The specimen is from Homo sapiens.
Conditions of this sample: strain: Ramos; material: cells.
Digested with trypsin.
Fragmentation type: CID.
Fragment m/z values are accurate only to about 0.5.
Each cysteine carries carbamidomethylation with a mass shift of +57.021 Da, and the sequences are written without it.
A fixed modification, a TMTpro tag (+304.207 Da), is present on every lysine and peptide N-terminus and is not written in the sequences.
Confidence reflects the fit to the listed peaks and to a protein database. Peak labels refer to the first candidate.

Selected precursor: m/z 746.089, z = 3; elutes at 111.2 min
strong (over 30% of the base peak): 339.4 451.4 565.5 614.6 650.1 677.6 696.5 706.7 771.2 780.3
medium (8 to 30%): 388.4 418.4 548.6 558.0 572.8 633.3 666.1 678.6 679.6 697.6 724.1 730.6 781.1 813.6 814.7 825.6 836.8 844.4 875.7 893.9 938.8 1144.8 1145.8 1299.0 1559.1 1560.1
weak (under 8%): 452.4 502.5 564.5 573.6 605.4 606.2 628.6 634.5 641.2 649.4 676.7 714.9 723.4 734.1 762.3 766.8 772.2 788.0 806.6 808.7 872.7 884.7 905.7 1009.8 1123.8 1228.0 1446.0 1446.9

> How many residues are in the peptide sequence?
Number of residues: 14.

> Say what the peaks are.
{"418.4": "b1", "451.4": "y1", "452.4": "y1 M+1", "558.0": "b7^2", "565.5": "y2", "605.4": "b8-18^2", "614.6": "b8^2", "628.6": "b3", "641.2": "b9-18^2", "650.1": "b9^2", "696.5": "y3", "697.6": "y3 M+1", "706.7": "b10^2", "771.2": "b11^2", "825.6": "y4", "836.8": "b12^2", "872.7": "b5", "884.7": "b13-18^2", "893.9": "b13^2", "938.8": "y5", "1009.8": "y6", "1228.0": "b8", "1299.0": "b9"}

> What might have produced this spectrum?
* LPIDENQLALEMNK (confidence 99%)

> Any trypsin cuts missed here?
No site was missed.

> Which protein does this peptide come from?
Neprilysin (MME, P08473), residues 262 to 275.

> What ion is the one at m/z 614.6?
Identity of m/z 614.6: b8^2 - the first 8 residues (LPIDENQL), charge 2+.

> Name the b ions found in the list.
b1, b3, b5, b7, b8, b9, b10, b11, b12 and b13.